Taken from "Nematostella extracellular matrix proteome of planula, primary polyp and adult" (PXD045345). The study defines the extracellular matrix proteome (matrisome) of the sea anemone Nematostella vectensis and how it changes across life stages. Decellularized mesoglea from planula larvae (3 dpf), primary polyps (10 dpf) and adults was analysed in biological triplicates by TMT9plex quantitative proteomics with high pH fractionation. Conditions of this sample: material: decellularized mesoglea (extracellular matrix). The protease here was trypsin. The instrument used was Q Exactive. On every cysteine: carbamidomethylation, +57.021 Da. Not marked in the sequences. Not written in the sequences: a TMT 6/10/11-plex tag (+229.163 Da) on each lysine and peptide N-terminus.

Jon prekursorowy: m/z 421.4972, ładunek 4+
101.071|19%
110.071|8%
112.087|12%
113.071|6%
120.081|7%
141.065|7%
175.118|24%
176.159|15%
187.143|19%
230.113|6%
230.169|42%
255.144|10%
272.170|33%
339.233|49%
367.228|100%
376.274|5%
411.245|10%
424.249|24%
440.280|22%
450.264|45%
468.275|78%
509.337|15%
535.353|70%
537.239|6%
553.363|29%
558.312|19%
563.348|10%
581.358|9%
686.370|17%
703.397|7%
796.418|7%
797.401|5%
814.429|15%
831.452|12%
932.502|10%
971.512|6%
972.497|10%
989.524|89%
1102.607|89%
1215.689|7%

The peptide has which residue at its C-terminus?
Arginine [R].

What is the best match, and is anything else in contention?
HTILGTQQFRPR [99%]

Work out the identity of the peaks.
367.228	b1
1102.607	y9
989.524	y8
468.275	b2
339.233	a1
450.264	b2-H2O
230.169	cleaved tag
272.170	y2
553.363	a3
175.118	y1
440.280	a2
558.312	y4-NH3
101.071	Q immonium
686.370	y5-NH3
814.429	y6-NH3
831.452	y6
112.087	R-NH3 immonium
255.144	y2-NH3
932.502	y7
563.348	b3-H2O
972.497	y8-NH3
411.245	y3-NH3
581.358	b3
110.071	H immonium
120.081	F immonium
703.397	y5
1215.689	y10
971.512	y8-H2O
230.113	int. TQ

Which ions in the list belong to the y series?
y1, y2, y5, y6, y7, y8, y9 and y10.

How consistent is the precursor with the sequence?
By calculation the m/z is 421.4968, which means an error of +1.1 ppm.

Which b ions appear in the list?
b1, b2 and b3.